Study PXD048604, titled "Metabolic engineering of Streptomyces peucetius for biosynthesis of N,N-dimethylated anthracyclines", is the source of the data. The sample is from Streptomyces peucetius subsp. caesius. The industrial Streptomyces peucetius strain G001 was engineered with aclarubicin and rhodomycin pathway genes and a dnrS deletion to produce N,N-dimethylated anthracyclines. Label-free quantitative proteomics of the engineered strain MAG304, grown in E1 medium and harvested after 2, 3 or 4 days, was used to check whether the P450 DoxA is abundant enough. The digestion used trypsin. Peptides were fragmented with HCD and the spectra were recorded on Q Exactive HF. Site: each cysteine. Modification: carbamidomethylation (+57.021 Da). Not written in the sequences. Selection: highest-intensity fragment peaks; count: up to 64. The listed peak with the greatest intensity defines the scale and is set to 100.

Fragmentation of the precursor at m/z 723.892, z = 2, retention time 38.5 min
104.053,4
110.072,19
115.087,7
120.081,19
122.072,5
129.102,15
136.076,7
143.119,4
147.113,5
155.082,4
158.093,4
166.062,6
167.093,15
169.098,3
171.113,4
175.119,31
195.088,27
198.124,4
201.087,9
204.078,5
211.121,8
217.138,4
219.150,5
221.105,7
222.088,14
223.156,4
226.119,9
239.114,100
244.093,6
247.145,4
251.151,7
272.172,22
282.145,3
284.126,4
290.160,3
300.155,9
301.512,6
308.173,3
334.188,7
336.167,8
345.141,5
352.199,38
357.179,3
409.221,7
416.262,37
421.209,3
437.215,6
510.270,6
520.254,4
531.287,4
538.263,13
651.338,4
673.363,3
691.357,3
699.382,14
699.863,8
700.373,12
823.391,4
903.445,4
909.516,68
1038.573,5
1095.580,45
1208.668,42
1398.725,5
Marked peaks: 175.119 y(1); 416.262 y(4); 531.287 y(5); 699.382 y(7); 909.516 y(9); 1095.580 y(11); 1208.668 y(12); 673.363 y(13)^2+; 239.114 b(2); 352.199 b(3); 409.221 b(4); 538.263 b(5); 158.093 y(1)-17; 221.105 b(2)-18; 334.188 b(3)-18; 520.254 b(5)-18; 211.121 a(2); 510.270 a(5); 143.119 int LG-28; 169.098 int PA; 171.113 int LG; 223.156 int HL-28; 251.151 int HL; 282.145 int LGE-18; 284.126 int GEP; 300.155 int LGE; 308.173 int HLG; 357.179 int ADLG; 437.215 int HLGE; 110.072 imm H
Rank 1: THLGEPLPADLGAR, 99%
Modified residues: none
Matched intensity: 66%
Bonds covered: 9 of 13
Order not shown by the fragments: P6-L7, P8-A9, L11-A13